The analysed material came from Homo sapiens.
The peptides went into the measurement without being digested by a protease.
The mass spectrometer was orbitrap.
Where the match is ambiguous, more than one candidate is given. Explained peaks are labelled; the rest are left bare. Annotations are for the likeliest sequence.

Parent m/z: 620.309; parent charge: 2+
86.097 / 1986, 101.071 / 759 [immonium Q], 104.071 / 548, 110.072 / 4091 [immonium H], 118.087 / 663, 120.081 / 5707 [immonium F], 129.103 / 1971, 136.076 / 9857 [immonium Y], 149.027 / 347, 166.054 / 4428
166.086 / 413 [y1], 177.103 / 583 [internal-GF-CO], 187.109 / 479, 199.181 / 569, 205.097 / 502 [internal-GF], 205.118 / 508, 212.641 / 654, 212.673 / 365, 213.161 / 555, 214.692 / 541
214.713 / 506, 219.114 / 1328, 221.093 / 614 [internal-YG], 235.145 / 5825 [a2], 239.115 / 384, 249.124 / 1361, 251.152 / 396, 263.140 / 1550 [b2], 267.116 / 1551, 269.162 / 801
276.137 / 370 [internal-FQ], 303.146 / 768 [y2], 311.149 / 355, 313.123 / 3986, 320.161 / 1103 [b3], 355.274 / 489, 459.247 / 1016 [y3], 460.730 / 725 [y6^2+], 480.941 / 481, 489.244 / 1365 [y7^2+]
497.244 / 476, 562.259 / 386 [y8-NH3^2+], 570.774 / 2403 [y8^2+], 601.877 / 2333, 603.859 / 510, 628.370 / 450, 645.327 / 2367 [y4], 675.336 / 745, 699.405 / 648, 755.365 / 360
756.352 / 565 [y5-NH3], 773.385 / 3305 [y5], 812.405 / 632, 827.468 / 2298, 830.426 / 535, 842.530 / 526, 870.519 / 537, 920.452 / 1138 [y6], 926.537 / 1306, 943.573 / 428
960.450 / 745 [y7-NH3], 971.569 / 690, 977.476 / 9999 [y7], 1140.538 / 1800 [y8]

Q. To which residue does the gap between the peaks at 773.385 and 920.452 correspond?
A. The gap comes to 147.067. The residue that fits is phenylalanine (F), residue mass 147.068.

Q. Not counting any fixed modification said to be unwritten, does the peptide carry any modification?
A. The answer is no.

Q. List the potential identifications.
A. VYGFQWRHF
P(correct): 99%

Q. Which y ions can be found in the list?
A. y1, y2, y3, y4, y5, y6, y7 and y8.

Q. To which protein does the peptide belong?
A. Thymidylate synthase (TYMS, P04818), residues 134 to 142.